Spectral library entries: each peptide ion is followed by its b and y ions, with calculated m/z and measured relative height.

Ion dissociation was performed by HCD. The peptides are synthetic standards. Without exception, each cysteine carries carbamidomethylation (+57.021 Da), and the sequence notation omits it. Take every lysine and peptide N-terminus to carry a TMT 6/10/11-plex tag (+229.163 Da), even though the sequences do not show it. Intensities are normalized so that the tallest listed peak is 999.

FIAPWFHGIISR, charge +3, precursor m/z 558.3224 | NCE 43
175.119 -> 150 y1
262.151 -> 50 y2
341.703 -> 220 y6++
375.235 -> 80 y3
377.239 -> 350 b1
415.238 -> 10 y7++
488.319 -> 80 y4
490.323 -> 490 b2
508.277 -> 10 y8++
545.341 -> 609 y5
556.804 -> 10 y9++
561.360 -> 999 b3
593.324 -> 20 b8++
658.413 -> 60 b4
682.399 -> 260 y6
829.468 -> 110 y7
844.492 -> 100 b5
991.560 -> 30 b6
1015.547 -> 20 y8
1112.600 -> 20 y9

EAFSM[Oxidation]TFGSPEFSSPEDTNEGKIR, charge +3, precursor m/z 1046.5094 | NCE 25
175.119 -> 107 y1
351.745 -> 285 y4++
359.213 -> 143 b1
430.250 -> 71 b2
523.811 -> 999 y7++
577.318 -> 107 b3
581.325 -> 143 y8++
664.350 -> 71 b4
694.373 -> 285 y10++
702.482 -> 36 y4
737.889 -> 143 y11++
781.405 -> 107 y12++
811.386 -> 71 b5
854.939 -> 214 y13++
912.433 -> 71 b6
967.987 -> 464 y15++
1011.503 -> 107 y16++
1040.013 -> 178 y17++
1059.502 -> 143 b7
1113.547 -> 107 y18++
1116.523 -> 71 b8
1164.071 -> 107 y19++
1203.555 -> 357 b9
1237.589 -> 36 y20++
1281.105 -> 71 y21++
1354.639 -> 36 y22++
1387.738 -> 214 y10
1390.158 -> 71 y23++
1429.651 -> 71 b11
1474.770 -> 71 y11
1482.205 -> 36 b23++

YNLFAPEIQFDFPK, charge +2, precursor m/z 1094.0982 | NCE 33
376.276 -> 210 y1
393.234 -> 180 b1
473.328 -> 999 y2
507.276 -> 300 b2
620.397 -> 979 y3
675.369 -> 20 y9++
735.424 -> 130 y4
767.429 -> 639 b4
838.466 -> 839 b5
882.492 -> 120 y5
1010.551 -> 90 y6
1064.561 -> 110 b7
1123.635 -> 60 y7
1177.646 -> 80 b8
1252.677 -> 10 y8
1305.704 -> 50 b9
1349.730 -> 250 y9
1420.767 -> 100 y10
1452.772 -> 10 b10
1567.799 -> 150 b11
1714.868 -> 20 b12

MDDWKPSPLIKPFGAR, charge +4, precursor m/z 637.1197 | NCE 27
476.238 -> 62 b2
567.805 -> 187 b5++
591.265 -> 375 b3
652.405 -> 999 y13+++
667.060 -> 187 b11+++
690.747 -> 187 y14+++
706.435 -> 187 y11++
791.120 -> 62 b15+++

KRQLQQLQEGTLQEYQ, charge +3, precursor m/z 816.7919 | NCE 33
147.076 -> 999 y1
310.140 -> 769 y2
436.298 -> 10 b3++
439.182 -> 30 y3
492.840 -> 20 b4++
556.869 -> 50 b5++
567.241 -> 30 y4
587.428 -> 20 b1
620.898 -> 130 b6++
677.440 -> 160 b7++
741.469 -> 320 b8++
805.991 -> 330 b9++
834.501 -> 280 b10++
885.025 -> 779 b11++
941.567 -> 480 b12++
984.672 -> 10 b4
1005.597 -> 539 b13++
1070.118 -> 639 b14++
1112.730 -> 20 b5
1151.650 -> 70 b15++
1353.873 -> 10 b7

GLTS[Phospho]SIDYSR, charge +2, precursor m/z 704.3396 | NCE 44
175.119 -> 709 y1
262.151 -> 130 y2
287.192 -> 490 b1
400.276 -> 340 b2
425.214 -> 999 y3
501.323 -> 100 b3
540.241 -> 90 y4
740.357 -> 50 y6

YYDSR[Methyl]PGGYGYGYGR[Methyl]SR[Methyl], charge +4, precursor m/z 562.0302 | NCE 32
439.883 -> 30 y12+++
464.740 -> 20 b5++
525.599 -> 999 y14+++
556.297 -> 10 b2
610.794 -> 20 y11++
659.320 -> 90 y12++
671.324 -> 280 b3
680.330 -> 30 b10++
790.373 -> 10 b12++

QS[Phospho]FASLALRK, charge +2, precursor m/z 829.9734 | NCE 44
358.229 -> 689 b1
376.276 -> 999 y1
415.295 -> 30 y5++
532.377 -> 60 y2
645.461 -> 40 y3
716.498 -> 60 y4
987.651 -> 90 y7
1134.720 -> 70 y8

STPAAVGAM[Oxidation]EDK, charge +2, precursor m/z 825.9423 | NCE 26
317.202 -> 200 b1
376.276 -> 999 y1
418.250 -> 799 b2
491.303 -> 100 y2
586.340 -> 100 b4
617.321 -> 200 y10++
657.377 -> 300 b5
756.445 -> 400 b6
895.439 -> 400 y6
994.508 -> 200 y7
1233.635 -> 500 y10
1275.609 -> 500 b11

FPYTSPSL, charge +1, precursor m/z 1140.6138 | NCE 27
219.134 -> 10 y2
316.187 -> 200 y3
377.239 -> 799 b1
403.219 -> 90 y4
474.291 -> 70 b2
504.266 -> 40 y5
637.355 -> 320 b3
667.330 -> 10 y6
738.402 -> 539 b4
764.383 -> 899 y7
825.434 -> 999 b5
922.487 -> 10 b6
1009.519 -> 90 b7

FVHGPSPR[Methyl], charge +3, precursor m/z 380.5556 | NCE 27
189.135 -> 130 y1
235.640 -> 170 y4++
264.150 -> 110 y5++
286.187 -> 100 y2
307.187 -> 470 b3++
332.680 -> 110 y6++
335.697 -> 190 b4++
373.219 -> 170 y3
377.239 -> 230 b1
382.214 -> 30 y7++
470.272 -> 450 y4
476.307 -> 999 b2
527.294 -> 789 y5
613.366 -> 130 b3
664.353 -> 30 y6
670.387 -> 50 b4